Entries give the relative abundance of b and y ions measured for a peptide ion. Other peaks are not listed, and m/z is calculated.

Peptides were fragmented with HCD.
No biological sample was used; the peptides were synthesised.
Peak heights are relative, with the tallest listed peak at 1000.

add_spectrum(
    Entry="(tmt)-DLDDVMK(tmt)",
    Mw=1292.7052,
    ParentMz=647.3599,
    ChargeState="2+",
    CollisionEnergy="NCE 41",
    m_z=[345.197,376.276,458.281,507.316,573.308,606.385,688.335,721.412,787.404,836.439,918.444,949.523],
    y=[490,330,100,230,370,240,1000,150,210,70,80,90],
    annotation=["b1","y1","b2","y2","b3","y3","b4","y4","b5","y5","b6","y6"]
)

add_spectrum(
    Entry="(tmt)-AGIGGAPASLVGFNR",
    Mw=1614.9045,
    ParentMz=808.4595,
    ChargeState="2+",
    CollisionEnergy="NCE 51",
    m_z=[175.119,289.162,301.207,358.229,436.230,471.313,493.252,528.334,585.356,592.320,656.393,705.404,753.446,792.436,824.483,911.515,960.526],
    y=[600,90,850,1000,50,250,90,290,620,40,680,20,30,20,70,50,30],
    annotation=["y1","y2","b1","b2","y3","b3","y4","b4","b5","y5","b6","y6","b7","y7","b8","b9","y9"]
)

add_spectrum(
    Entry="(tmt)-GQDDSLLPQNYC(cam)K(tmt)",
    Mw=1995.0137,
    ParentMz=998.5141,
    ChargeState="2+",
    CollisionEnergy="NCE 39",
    m_z=[287.192,376.276,415.250,530.277,536.306,645.304,699.370,732.336,813.413,845.420,941.471,958.504,1038.524,1151.608,1183.616,1297.659],
    y=[110,280,90,420,310,780,200,560,210,820,90,570,1000,120,50,30],
    annotation=["b1","y1","b2","b3","y2","b4","y3","b5","y4","b6","y5","b7","y6","y7","b9","b10"]
)

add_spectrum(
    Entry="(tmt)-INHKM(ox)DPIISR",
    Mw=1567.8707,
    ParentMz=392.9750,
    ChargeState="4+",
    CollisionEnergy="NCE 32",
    m_z=[175.119,188.121,262.151,290.500,293.190,328.843,361.729,375.235,435.247,488.319,492.760,541.287,585.372,597.829],
    y=[330,10,290,10,30,100,80,1000,80,80,510,190,60,30],
    annotation=["y1","y3^2","y2","b5^3","y5^2","b6^3","b4^2","y3","b5^2","y4","b6^2","b7^2","y5","b8^2"]
)

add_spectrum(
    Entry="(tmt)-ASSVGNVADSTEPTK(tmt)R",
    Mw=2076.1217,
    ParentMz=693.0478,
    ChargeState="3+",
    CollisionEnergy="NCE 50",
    m_z=[175.119,266.692,301.207,365.742,388.239,430.264,475.271,524.303,532.377,574.340,631.361,633.424,730.477,745.404,844.473,859.520,915.510,960.568,1047.600,1162.627,1233.664],
    y=[610,20,530,170,510,10,1000,50,40,440,670,10,180,640,50,20,10,20,60,20,20],
    annotation=["y1","y2^2","b1","y4^2","b2","y5^2","b3","y7^2","y2","b4","b5","y3","y4","b6","b7","y5","b8","y6","y7","y8","y9"]
)

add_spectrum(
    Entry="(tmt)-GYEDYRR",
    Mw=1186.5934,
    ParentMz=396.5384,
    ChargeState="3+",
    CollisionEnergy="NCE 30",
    m_z=[175.119,247.645,287.192,305.159,450.255,579.298,694.325],
    y=[120,1000,40,40,80,60,380],
    annotation=["y1","y3^2","b1","y4^2","b2","b3","b4"]
)

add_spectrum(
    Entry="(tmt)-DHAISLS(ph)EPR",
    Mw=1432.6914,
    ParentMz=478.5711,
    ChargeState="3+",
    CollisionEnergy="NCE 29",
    m_z=[175.119,241.632,272.172,277.150,333.692,341.152,345.197,377.208,384.668,401.214,433.750,441.210,482.256,553.293,568.213,666.377,753.409,768.329,881.413],
    y=[130,730,530,1000,300,20,120,260,30,70,10,10,780,950,70,100,40,140,30],
    annotation=["y1","b2^2","y2","b3^2","b4^2","y5^2","b1","b5^2","y6^2","y3","b6^2","y7^2","b2","b3","y4","b4","b5","y6","y7"]
)